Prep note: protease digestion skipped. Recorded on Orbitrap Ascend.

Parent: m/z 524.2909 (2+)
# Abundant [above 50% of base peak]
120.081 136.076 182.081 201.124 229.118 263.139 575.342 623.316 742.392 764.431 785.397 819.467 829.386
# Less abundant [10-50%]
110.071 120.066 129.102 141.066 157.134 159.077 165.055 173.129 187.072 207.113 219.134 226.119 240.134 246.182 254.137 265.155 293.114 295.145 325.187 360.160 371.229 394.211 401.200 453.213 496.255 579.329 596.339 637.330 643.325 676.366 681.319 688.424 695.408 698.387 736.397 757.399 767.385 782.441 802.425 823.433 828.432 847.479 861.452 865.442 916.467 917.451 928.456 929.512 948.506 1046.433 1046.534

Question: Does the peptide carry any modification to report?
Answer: No modification to report.

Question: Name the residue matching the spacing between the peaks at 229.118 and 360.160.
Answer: The gap comes to 131.042. The residue that fits is methionine (M), residue mass 131.040.

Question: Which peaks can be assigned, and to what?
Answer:
ion	m/z
a2+	201.124
b2+	229.118
y2+	246.182
b3+	360.160
y5+	575.342
y6+	688.424
y7+	819.467
y8+	948.506

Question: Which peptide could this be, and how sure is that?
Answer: VEMISIEKV
Match probability: 99%
Apparently also in the isolation window: KELPQVSFV, 2+, precursor 523.80. Ions: y2+ 265.155, b3+ 371.229, b5+ 596.339, y6+ 676.366, b6+ 695.408, b7+ 782.441, b8+ 929.512